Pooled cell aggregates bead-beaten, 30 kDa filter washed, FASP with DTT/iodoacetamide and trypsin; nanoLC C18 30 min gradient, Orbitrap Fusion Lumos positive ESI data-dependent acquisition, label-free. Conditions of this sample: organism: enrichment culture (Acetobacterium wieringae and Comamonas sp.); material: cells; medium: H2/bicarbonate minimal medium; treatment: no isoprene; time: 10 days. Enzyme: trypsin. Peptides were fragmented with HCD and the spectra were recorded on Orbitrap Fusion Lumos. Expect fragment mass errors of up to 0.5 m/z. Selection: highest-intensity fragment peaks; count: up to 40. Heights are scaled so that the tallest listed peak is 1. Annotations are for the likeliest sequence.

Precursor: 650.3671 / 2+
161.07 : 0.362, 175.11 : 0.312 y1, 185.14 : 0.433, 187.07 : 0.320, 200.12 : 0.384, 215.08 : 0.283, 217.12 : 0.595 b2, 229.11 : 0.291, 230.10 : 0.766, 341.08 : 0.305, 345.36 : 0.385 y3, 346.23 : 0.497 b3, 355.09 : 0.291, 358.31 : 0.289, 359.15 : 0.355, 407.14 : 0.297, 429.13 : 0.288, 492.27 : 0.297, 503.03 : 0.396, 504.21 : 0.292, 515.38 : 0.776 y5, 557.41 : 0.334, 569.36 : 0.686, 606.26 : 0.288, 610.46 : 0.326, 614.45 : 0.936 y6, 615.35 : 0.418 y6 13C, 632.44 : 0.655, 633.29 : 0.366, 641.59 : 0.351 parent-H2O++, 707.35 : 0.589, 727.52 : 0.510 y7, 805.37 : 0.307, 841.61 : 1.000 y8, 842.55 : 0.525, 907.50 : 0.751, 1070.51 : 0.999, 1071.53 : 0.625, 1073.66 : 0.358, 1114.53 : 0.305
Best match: TDELNLVGIGIR (0.99)
Mods: none; Molecular formula: C56H98N16O19; Precursor mass error: +0.2 ppm; Share of listed intensity explained: 31%; Cleavages seen: 8 of 11; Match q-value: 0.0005; Order not fixed by the main ion series: T1-D2, G8-I9, G10-I11